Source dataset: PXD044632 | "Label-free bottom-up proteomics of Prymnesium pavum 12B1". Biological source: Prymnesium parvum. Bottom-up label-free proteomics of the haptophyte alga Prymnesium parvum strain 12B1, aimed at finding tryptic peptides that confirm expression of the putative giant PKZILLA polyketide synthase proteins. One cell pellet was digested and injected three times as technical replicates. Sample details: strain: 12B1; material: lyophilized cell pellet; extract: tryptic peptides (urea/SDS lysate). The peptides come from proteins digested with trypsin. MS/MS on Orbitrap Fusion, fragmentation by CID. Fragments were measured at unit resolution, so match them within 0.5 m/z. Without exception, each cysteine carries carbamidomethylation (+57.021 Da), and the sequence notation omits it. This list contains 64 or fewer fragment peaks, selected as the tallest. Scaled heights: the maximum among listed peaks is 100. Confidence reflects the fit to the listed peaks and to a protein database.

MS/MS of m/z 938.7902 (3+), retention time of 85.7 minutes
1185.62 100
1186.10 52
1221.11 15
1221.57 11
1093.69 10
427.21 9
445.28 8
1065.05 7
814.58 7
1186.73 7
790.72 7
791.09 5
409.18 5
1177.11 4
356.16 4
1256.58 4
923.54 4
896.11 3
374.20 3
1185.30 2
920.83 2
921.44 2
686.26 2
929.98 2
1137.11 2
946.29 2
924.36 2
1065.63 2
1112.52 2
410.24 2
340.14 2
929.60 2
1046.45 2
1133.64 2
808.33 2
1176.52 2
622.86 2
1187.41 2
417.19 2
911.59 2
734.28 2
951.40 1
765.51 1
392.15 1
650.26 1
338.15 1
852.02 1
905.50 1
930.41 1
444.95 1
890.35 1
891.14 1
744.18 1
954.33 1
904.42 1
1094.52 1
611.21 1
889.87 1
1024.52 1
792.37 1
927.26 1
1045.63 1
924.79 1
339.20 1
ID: GASSAAPSGPADSETNAVVVRPPSFWEK, probability 0.90
Elemental formula: C123H188N34O42 | Calculated monoisotopic mass: 2813.3620 Da | Intensity explained: 51% | Bonds covered: 7 of 27 | Source protein: Tim44-like domain-containing protein (AB1Y20_004912, A0AB34IYE8) | Location: 142-169 | Precursor neutral mass: 2813.349 Da | Order not fixed by the main ion series: G1-S4, P10-D12, S13-K28
Marked peaks:
y16^2: 923.54
y19^2: 1065.05
y20^2: 1093.69
y21^2: 1137.11
y22^3: 791.09
y23^2: 1221.11
y23^3: 814.58
y24^2: 1256.58
b5: 374.20
b9: 686.26
b5-H2O: 356.16
b6-H2O: 427.21
y22^2 or b14: 1185.62